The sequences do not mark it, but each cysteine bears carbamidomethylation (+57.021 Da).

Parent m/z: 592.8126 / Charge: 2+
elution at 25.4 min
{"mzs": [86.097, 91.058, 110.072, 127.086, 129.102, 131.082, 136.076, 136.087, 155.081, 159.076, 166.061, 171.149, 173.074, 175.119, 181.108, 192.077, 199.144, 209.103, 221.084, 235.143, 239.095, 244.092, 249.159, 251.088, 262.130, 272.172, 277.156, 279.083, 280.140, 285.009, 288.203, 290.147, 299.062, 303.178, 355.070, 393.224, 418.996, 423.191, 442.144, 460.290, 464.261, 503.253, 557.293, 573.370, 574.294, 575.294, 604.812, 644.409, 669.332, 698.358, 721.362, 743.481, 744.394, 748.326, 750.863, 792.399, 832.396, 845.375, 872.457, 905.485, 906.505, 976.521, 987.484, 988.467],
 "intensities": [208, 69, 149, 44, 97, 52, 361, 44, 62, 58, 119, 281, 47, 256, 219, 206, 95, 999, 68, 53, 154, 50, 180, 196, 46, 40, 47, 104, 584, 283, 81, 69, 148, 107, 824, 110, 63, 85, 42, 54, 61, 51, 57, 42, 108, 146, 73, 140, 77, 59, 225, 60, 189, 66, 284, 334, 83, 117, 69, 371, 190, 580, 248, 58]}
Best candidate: AHALAFAAEGAR
Confidence: firm
Also possible: none close
Elemental formula: C52H81N17O15
Calculated mass: 1183.6098 Da
Precursor error: +0.7 ppm
Share of listed intensity explained: 43%
Backbone bonds with an ion: 9 of 11
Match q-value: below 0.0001
Stretches of unproven order: A8-E9, G10-A11
Interpreted peaks:
| m/z | ion |
|---|---|
| 175.12 | y1 |
| 303.18 | y3 |
| 503.25 | y5 |
| 574.29 | y6 |
| 721.36 | y7 |
| 792.40 | y8 |
| 905.49 | y9 |
| 976.52 | y10 |
| 557.29 | y11 2+ |
| 209.10 | b2 |
| 280.14 | b3 |
| 393.22 | b4 |
| 464.26 | b5 |
| 262.13 | b3-H2O |
| 181.11 | a2 |
| 290.15 | AFA internal |
| 86.10 | immonium L/I |
| 110.07 | immonium H |

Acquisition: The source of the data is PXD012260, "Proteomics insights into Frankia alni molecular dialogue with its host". Species of origin: Frankia alni ACN14a. Experimental condition: strain: ACN14a. Peptides were generated by digestion with trypsin. The experiment used Q Exactive as its mass spectrometer.